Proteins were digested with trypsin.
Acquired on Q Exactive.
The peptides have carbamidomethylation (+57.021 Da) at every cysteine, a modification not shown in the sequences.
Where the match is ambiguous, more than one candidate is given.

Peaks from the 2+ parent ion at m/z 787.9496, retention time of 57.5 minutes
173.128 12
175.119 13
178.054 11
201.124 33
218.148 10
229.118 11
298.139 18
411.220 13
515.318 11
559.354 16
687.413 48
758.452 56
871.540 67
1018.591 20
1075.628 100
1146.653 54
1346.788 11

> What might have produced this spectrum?
  EVSLAGFLAGAGLTLR (confident, 99%)

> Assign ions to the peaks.
y1 175.119, y5 559.354, y7 687.413, y8 758.452, y9 871.540, y10 1018.591, y11 1075.628, y12 1146.653, y14 1346.788, b2 229.118, b3-18 298.139, b4-18 411.220, a2 201.124

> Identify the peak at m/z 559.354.
m/z 559.354 represents y5, namely the last 5 residues (GLTLR), charge 1+.

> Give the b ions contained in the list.
b2.

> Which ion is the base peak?
m/z 1075.628 is y11: the last 11 residues (GFLAGAGLTLR), charge 1+.